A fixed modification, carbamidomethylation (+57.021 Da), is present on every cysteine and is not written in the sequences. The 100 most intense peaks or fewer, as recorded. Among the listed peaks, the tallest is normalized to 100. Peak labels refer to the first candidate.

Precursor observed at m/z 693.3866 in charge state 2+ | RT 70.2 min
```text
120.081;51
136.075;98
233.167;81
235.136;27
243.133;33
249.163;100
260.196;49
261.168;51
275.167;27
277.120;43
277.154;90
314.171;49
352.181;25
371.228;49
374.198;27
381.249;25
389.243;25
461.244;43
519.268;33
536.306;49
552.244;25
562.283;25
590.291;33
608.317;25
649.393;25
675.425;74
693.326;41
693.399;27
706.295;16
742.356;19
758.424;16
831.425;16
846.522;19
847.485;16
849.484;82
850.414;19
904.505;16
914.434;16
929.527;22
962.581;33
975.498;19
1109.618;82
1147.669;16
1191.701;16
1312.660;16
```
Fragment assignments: 260.196 = y2 +LK, 389.243 = y3 +E, 536.306 = y4 +F, 649.393 = y5 +L, 849.484 = y7 +AE, 1109.618 = y9 +FL, 277.154 = b2 +YL, 371.228 = y3-H2O, 249.163 = a2, 243.133 = int. EL, 314.171 = int. LAE, 120.081 = imm F, 136.075 = imm Y
Suggested sequence: YLFLAELFELK
How sure: 99%
Calculated monoisotopic mass: 1384.7642 Da; Matched intensity: 46%; Bonds covered: 6 of 10; Species: Mus musculus; Residues the ladder does not order: Y1-L2, F3-L4, A5-E6, L10-K11

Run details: Sampled organism(s): Mus musculus. The proteins had been digested by trypsin. Instrument for these spectra: TripleTOF 5600.